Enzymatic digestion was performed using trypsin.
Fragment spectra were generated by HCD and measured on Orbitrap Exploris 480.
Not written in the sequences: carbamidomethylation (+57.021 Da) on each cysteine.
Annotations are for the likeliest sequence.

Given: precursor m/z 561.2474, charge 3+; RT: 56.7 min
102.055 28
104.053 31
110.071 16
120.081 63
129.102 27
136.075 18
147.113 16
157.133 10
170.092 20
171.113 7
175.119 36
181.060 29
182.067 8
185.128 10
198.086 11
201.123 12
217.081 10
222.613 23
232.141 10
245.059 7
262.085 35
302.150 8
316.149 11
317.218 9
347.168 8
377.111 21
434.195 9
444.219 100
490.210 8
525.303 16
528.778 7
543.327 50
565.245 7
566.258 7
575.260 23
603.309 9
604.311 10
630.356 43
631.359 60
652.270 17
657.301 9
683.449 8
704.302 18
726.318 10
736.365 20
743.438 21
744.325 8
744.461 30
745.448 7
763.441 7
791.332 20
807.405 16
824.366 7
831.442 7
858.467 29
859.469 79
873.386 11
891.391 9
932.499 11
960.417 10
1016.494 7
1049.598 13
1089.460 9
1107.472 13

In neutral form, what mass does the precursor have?
A neutral mass of 1680.720 Da follows from (m/z − 1.00728) × 3.

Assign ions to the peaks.
444.22	y4
120.08	immonium F
175.12	y1
104.05	immonium M
102.06	immonium E
575.26	y5
222.61	y4++
791.33	y7
136.08	immonium Y
704.30	y6
110.07	immonium H
1107.47	b10
873.39	b8-H2O
726.32	b7-H2O
960.42	b9-H2O
657.30	b6
1089.46	b10-H2O
891.39	b8
347.17	y3
744.33	b7

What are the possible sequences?
VYHAGESFSEMPGDR [firm]
Further peaks fit a co-eluting peptide: NM[Oxidation]DLSPTGIR, charge 2, m/z 560.28; its peaks: b2 262.09, b3 377.11, y5 543.33, y6 630.36, y7 743.44, y8 858.47